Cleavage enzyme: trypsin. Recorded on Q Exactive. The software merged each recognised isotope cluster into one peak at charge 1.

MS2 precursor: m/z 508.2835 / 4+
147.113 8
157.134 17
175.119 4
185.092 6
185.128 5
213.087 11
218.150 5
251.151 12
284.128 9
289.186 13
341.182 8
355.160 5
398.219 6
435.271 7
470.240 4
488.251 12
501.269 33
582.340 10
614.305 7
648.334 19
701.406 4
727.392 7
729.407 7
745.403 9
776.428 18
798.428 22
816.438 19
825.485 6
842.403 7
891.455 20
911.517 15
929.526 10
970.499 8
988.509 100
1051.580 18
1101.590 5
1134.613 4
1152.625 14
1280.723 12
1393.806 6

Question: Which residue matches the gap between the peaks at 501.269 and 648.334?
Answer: The distance between the peaks is 147.065, which fits the residue mass of phenylalanine (F), 147.068.

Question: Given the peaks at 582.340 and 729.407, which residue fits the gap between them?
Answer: The interval measures 147.067 and matches phenylalanine (F), residue mass 147.068.

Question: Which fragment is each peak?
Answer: y1 = 147.113; y2 = 218.150; y3 = 289.186; y5 = 501.269; y6 = 648.334; y7 = 776.428; y8 = 891.455; y9 = 988.509; y10 = 1101.590; y14^2+ = 798.428; b2 = 185.128; b4 = 435.271; b5 = 582.340; b6 = 729.407; b7 = 816.438; b8 = 929.526; y9-18 = 970.499; b8-18 = 911.517; a2 = 157.134; PD-28 internal = 185.092; PD internal = 213.087; LH internal = 251.151; PDK internal = 341.182; PDAA internal = 355.160; LHF internal = 398.219; PDKF internal = 488.251

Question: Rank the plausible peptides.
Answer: AILHFFSIIPDKFPDAAK
Conf.: secure, 99%

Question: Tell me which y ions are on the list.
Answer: y1, y2, y3, y5, y6, y7, y8, y9, y10 and y14.

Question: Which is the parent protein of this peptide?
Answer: Probable ethanolamine kinase (etnk, A7SK27), residues 152 to 169.

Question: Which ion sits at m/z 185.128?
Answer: Ion b2 is the peak at m/z 185.128: the first 2 residues (AI), charge 1+.